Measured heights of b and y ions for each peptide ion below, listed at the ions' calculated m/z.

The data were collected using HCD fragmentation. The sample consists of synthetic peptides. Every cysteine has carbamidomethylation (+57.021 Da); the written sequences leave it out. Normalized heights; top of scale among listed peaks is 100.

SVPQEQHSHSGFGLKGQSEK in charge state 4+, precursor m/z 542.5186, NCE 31
147.113 ... 4 [y1] | 187.108 ... 10 [b2] | 276.155 ... 1 [y2] | 338.685 ... 1 [y6²⁺] | 363.187 ... 1 [y3] | 425.554 ... 1 [y12³⁺] | 454.565 ... 2 [y13³⁺] | 542.938 ... 27 [y15³⁺] | 548.267 ... 6 [y5] | 569.299 ... 3 [y11²⁺] |
585.952 ... 4 [y16³⁺] | 628.638 ... 7 [y17³⁺] | 637.828 ... 4 [y12²⁺] | 660.989 ... 100 [y18³⁺] | 676.362 ... 3 [y6] | 681.344 ... 4 [y13²⁺] | 749.873 ... 3 [y14²⁺] | 813.903 ... 2 [y15²⁺] | 846.468 ... 2 [y8] | 878.424 ... 3 [y16²⁺] |
942.453 ... 1 [y17²⁺]

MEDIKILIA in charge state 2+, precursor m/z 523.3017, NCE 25
203.139 ... 27 [y2] | 261.090 ... 54 [b2] | 316.223 ... 2 [y3] | 365.694 ... 2 [b6²⁺] | 376.117 ... 19 [b3] | 422.236 ... 20 [b7²⁺] | 429.307 ... 2 [y4] | 478.778 ... 20 [b8²⁺] | 489.201 ... 12 [b4] | 557.402 ... 13 [y5] |
617.296 ... 4 [b5] | 670.486 ... 9 [y6] | 730.380 ... 20 [b6] | 785.513 ... 59 [y7] | 843.464 ... 100 [b7] | 914.556 ... 29 [y8] | 956.549 ... 20 [b8]

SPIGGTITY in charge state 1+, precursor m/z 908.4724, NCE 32
182.081 ... 8 [y1] | 185.092 ... 70 [b2] | 283.129 ... 54 [y2] | 298.176 ... 59 [b3] | 355.198 ... 61 [b4] | 396.213 ... 4 [y3] | 412.219 ... 72 [b5] | 513.267 ... 100 [b6] | 611.304 ... 3 [y6] | 626.351 ... 32 [b7] |
727.398 ... 12 [b8] | 821.440 ... 10 [y8]

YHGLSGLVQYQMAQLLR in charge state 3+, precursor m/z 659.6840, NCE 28
175.119 ... 21 [y1] | 265.176 ... 1 [y4²⁺] | 288.203 ... 17 [y2] | 301.130 ... 7 [b2] | 358.151 ... 3 [b3] | 364.690 ... 7 [b7²⁺] | 366.215 ... 3 [y6²⁺] | 401.287 ... 18 [y3] | 414.224 ... 16 [b8²⁺] | 430.245 ... 4 [y7²⁺] |
471.235 ... 6 [b4] | 478.253 ... 16 [b9²⁺] | 511.776 ... 7 [y8²⁺] | 529.346 ... 29 [y4] | 558.267 ... 7 [b5] | 559.785 ... 11 [b10²⁺] | 575.805 ... 3 [y9²⁺] | 600.383 ... 78 [y5] | 615.289 ... 14 [b6] | 623.814 ... 8 [b11²⁺] |
689.335 ... 5 [b12²⁺] | 724.853 ... 2 [b13²⁺] | 728.373 ... 100 [b7] | 731.423 ... 96 [y6] | 788.882 ... 2 [b14²⁺] | 827.441 ... 63 [b8] | 838.961 ... 3 [y15²⁺] | 845.424 ... 4 [b15²⁺] | 859.482 ... 60 [y7] | 955.500 ... 55 [b9] |
1022.545 ... 61 [y8] | 1118.563 ... 11 [b10] | 1150.604 ... 16 [y9] | 1246.621 ... 6 [b11]

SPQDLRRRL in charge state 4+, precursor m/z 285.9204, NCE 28
185.092 ... 2 [b2] | 200.807 ... 17 [y4³⁺] | 222.656 ... 3 [y3²⁺] | 238.501 ... 100 [y5³⁺] | 276.844 ... 2 [y6³⁺] | 288.203 ... 3 [y2] | 300.706 ... 15 [y4²⁺] | 319.530 ... 23 [y7³⁺] | 351.881 ... 31 [y8³⁺] | 357.248 ... 22 [y5²⁺] |
414.762 ... 7 [y6²⁺] | 428.178 ... 2 [b4] | 478.791 ... 18 [y7²⁺]

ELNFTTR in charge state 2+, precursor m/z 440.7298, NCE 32
175.119 ... 78 [y1] | 243.134 ... 18 [b2] | 276.167 ... 42 [y2] | 377.214 ... 74 [y3] | 524.283 ... 44 [y4] | 638.326 ... 100 [y5]

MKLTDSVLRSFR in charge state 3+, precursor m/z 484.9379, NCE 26
175.119 ... 2 [y1] | 260.143 ... 8 [b2] | 373.227 ... 3 [b3] | 389.240 ... 1 [y6²⁺] | 432.756 ... 7 [y7²⁺] | 474.274 ... 1 [b4] | 490.270 ... 3 [y8²⁺] | 540.793 ... 23 [y9²⁺] | 589.301 ... 2 [b5] | 597.336 ... 100 [y10²⁺] |
661.383 ... 23 [y11²⁺]

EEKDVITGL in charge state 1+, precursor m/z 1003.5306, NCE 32
259.092 ... 7 [b2] | 290.171 ... 9 [y3] | 387.187 ... 11 [b3] | 502.214 ... 87 [b4] | 601.283 ... 100 [b5] | 714.367 ... 51 [b6] | 745.445 ... 15 [y7] | 815.415 ... 16 [b7] | 872.436 ... 11 [b8]

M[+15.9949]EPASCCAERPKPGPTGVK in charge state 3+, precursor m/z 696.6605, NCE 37
147.113 ... 12 [y1] | 277.085 ... 14 [b2] | 501.303 ... 8 [y5] | 655.377 ... 24 [y7] | 778.887 ... 12 [y14²⁺] | 822.403 ... 45 [y15²⁺] | 857.922 ... 33 [y16²⁺] | 880.525 ... 8 [y9] | 906.448 ... 100 [y17²⁺] | 970.969 ... 8 [y18²⁺]

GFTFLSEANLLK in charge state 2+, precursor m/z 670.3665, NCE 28
147.113 ... 7 [y1] | 205.097 ... 18 [b2] | 260.197 ... 6 [y2] | 306.145 ... 27 [b3] | 373.281 ... 3 [y3] | 444.263 ... 1 [y8²⁺] | 453.213 ... 6 [b4] | 487.324 ... 8 [y4] | 517.798 ... 2 [y9²⁺] | 558.361 ... 13 [y5] |
566.297 ... 5 [b5] | 568.322 ... 2 [y10²⁺] | 653.329 ... 2 [b6] | 687.404 ... 17 [y6] | 774.436 ... 100 [y7] | 782.372 ... 1 [b7] | 853.409 ... 1 [b8] | 887.520 ... 68 [y8] | 967.452 ... 1 [b9] | 1034.588 ... 34 [y9] |
1080.536 ... 1 [b10] | 1135.636 ... 15 [y10] | 1193.620 ... 1 [b11]

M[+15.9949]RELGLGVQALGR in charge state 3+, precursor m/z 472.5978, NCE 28
173.116 ... 1 [y3²⁺] | 175.119 ... 5 [y1] | 232.140 ... 19 [y2] | 272.664 ... 7 [y5²⁺] | 302.150 ... 2 [b5²⁺] | 304.144 ... 1 [b2] | 322.198 ... 4 [y6²⁺] | 345.224 ... 22 [y3] | 358.692 ... 3 [b6²⁺] | 387.202 ... 13 [b7²⁺] |
407.251 ... 1 [y8²⁺] | 416.262 ... 63 [y4] | 433.186 ... 1 [b3] | 436.737 ... 4 [b8²⁺] | 500.766 ... 3 [b9²⁺] | 536.284 ... 5 [b10²⁺] | 544.320 ... 100 [y5] | 603.292 ... 35 [b5] | 700.410 ... 24 [y7] | 716.376 ... 23 [b6] |
773.397 ... 92 [b7] | 870.516 ... 1 [y9] | 872.466 ... 22 [b8]

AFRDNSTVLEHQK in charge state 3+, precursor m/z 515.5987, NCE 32
147.113 ... 19 [y1] | 275.171 ... 14 [y2] | 327.682 ... 17 [y5²⁺] | 346.162 ... 4 [b6²⁺] | 377.216 ... 7 [y6²⁺] | 412.230 ... 37 [y3] | 490.241 ... 7 [b4] | 541.273 ... 33 [y4] | 604.284 ... 22 [b5] | 654.357 ... 100 [y5] |
691.316 ... 31 [b6] | 753.425 ... 44 [y6] | 792.363 ... 51 [b7] | 854.473 ... 6 [y7] | 891.432 ... 25 [b8] | 1133.559 ... 6 [b10]